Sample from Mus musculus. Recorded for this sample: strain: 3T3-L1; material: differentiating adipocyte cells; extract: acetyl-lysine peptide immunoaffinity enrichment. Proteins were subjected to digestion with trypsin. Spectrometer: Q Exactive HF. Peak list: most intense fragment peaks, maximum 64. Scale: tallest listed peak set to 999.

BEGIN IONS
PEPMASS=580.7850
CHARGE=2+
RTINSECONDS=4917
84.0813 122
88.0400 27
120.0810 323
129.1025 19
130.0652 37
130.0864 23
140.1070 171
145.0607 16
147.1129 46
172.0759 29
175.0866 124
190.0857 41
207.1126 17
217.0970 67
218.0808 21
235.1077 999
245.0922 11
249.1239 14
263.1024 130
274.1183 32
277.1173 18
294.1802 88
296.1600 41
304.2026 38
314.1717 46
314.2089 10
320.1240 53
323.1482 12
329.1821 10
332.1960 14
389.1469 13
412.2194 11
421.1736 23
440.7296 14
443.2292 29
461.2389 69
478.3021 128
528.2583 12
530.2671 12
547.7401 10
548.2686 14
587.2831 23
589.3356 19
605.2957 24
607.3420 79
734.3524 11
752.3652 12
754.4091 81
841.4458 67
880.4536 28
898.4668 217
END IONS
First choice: DFGSFEK[Propionyl]FK
ID confidence: 90%
Molecular formula: C56H77N11O16
Monoisotopic mass: 1159.5550 Da
Precursor mass error: +0.4 ppm
Intensity explained: 81%
Cleavages seen: 7 of 8
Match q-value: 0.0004
Observed mass: 1159.555 Da
Order taken from the database: D1-F2
Labelled peaks:
| m/z | ion |
|---|---|
| 235.11 | a2 |
| 120.08 | immonium F |
| 898.47 | y7 |
| 263.10 | b2 |
| 478.30 | y3 |
| 84.08 | immonium K-NH3 |
| 294.18 | y2 |
| 754.41 | y5 |
| 607.34 | y4 |
| 461.24 | FEK[Propionyl] internal |
| 841.45 | y6 |
| 320.12 | b3 |
| 314.17 | EK[Propionyl] internal |
| 147.11 | y1 |
| 296.16 | EK[Propionyl]-H2O internal |
| 304.20 | K[Propionyl]F-CO internal |
| 443.23 | FEK[Propionyl]-H2O internal |
| 880.45 | y7-H2O |
| 88.04 | a1 |
| 421.17 | GSFE internal |
| 130.09 | y1-NH3 |
| 589.34 | y4-H2O |
| 129.10 | y1-H2O |
| 277.12 | FE internal |
| 145.06 | GS internal |
| 249.12 | FE-CO internal |
| 548.27 | SFEK[Propionyl] internal |
| 332.20 | K[Propionyl]F internal |
| 440.73 | y7-H2O(2+) |
| 389.15 | b4-H2O |
| 412.22 | y6-H2O(2+) |
| 245.09 | b2-H2O |